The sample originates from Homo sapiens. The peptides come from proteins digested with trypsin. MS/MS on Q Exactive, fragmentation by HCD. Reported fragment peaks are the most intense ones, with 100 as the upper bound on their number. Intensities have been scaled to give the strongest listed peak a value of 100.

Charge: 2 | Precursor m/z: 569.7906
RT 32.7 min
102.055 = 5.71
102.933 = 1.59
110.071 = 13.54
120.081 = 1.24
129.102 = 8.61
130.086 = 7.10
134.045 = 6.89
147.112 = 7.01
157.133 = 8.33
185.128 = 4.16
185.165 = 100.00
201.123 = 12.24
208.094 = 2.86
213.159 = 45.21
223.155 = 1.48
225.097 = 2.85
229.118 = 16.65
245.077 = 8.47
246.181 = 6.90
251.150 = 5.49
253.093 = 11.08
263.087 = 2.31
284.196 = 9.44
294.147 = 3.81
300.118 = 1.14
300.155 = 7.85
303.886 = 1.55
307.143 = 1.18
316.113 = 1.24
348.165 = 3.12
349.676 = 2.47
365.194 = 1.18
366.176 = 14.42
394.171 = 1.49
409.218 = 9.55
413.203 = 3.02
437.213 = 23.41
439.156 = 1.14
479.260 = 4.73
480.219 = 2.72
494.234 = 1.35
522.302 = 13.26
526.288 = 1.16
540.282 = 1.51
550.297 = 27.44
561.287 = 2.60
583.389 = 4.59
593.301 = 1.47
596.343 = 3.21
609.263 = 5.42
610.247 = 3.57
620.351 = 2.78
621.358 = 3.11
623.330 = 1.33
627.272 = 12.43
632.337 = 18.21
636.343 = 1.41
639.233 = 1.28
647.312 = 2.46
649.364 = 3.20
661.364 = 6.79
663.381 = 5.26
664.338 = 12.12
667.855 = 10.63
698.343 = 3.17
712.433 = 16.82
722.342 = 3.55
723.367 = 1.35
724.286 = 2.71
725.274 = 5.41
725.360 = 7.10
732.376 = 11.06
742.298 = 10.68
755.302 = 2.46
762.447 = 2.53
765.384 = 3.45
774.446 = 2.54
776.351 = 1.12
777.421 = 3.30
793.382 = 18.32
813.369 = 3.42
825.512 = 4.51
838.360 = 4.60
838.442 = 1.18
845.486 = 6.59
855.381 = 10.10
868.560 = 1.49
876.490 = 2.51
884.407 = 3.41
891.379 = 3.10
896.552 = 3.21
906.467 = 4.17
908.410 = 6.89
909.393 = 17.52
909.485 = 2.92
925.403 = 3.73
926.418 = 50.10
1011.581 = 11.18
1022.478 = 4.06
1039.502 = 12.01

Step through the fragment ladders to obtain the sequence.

Neutral precursor mass: 1137.567 Da, from m/z 569.7906 at charge 2+.

Take water plus a proton (19.018) as the start and read the y series from the C-terminus:
y1 134.045: +115.027 = D
y2 263.087: +129.042 = E
y(n) 627.272: +364.185 = an unassigned stretch
y(n) 742.298: +115.026 = D
y(n) 855.381: +113.083 = L/I
y(n) 926.418: +71.037 = A
y(n) 1039.502: +113.084 = L/I
MH+ minus the last y ion: 99.07 = V

The b series goes from the N-terminus, and its starting value is a proton (1.007):
b2 213.159: +212.152 = tentatively L/I + V, order unknown
b3 284.196: +71.037 = A
b(n) 649.364: +365.168 = an unassigned stretch
b(n) 762.447: +113.083 = L/I
b(n) 876.490: +114.043 = N
Spacing between the final b ion and MH+ minus water: 244.07 = tentatively D + E, or M(+15.99) + P, order unknown

From b 649.364, y 627.272 and the neutral mass: 137.05 = H

The spectrum matches VLAIDHLNED, whose calculated mass is 1137.567 Da. Caveat: nothing in these steps tells L from I.

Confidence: high
Explained peaks:
Imm-E 102.055
Imm-H 110.071
y1 134.045
LA-CO internal 157.133
LA internal 185.128
a2 185.165
ID-CO internal 201.123
b2 213.159
HL-CO internal 223.155
DH-CO internal 225.097
ID internal 229.118
y2-H2O 245.077
HL internal 251.150
DH internal 253.093
y2 263.087
b3 284.196
AID internal 300.155
HLN internal 365.194
IDH internal 366.176
AIDH internal 437.213
IDHL internal 479.260
DHLN internal 480.219
HLNE internal 494.234
y5-H2O 609.263
y5-NH3 610.247
y5 627.272
b6 649.364
y6-H2O 724.286
y6-NH3 725.274
y6 742.298
b7 762.447
y7-NH3 838.360
y7 855.381
b8 876.490
y8-H2O 908.410
y8-NH3 909.393
y8 926.418
y9-NH3 1022.478
y9 1039.502